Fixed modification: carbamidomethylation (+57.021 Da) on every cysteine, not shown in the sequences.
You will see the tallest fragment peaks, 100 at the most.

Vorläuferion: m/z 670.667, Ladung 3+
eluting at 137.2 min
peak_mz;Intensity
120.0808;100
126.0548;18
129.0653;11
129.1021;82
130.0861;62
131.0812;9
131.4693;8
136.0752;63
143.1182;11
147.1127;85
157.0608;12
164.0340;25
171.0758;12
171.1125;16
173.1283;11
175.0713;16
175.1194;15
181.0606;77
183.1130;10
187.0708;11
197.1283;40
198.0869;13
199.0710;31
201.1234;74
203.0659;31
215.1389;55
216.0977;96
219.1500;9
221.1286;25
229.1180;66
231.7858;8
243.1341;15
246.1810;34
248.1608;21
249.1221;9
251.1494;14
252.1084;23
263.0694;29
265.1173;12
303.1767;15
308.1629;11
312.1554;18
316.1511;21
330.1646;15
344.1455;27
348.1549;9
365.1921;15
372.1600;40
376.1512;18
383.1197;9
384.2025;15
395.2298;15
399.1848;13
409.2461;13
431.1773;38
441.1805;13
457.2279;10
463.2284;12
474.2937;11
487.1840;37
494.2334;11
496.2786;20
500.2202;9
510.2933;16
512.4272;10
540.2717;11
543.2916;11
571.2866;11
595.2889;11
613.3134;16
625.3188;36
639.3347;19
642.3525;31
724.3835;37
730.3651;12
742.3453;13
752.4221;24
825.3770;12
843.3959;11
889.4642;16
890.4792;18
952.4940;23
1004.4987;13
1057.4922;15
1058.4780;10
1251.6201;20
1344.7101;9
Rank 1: SQSDLDITFNHLETYVK - 99%
Modified residues: none; Molecular formula: C89H136N22O31; Theoretical neutral mass: 2008.9742 Da; Matched intensity: 41%; Backbone bonds with an ion: 9 of 16; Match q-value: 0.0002; Protein: Glutamate--cysteine ligase (gshA, B4EUV9); Observed mass: 2008.979 Da
Fragment assignments: 120.0808: Imm-F, 129.1021: y1-H2O, 130.0861: y1-NH3, 136.0752: Imm-Y, 147.1127: y1, 198.0869: b2-H2O, 199.0710: b2-NH3, 216.0977: b2, 246.1810: y2, 312.1554: internal DIT-H2O, 316.1511: internal SDL, 330.1646: internal DIT, 344.1455: internal DLD, 365.1921: internal NHL, 409.2461: y3, 431.1773: internal SDLD, 457.2279: internal DLDI, 494.2334: internal NHLE, 510.2933: y4, 639.3347: y5, 742.3453: b13-NH3++, 752.4221: y6, 889.4642: y7, 1251.6201: y10

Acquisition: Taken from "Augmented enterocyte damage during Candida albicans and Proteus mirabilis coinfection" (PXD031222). Species in the dataset: Candida albicans and Proteus mirabilis HI4320. Sample conditions: strain: HI4320; medium: KBM cell culture medium; treatment: none (unconditioned medium); time: 5 h. Digest: trypsin. MS instrument: Q Exactive HF.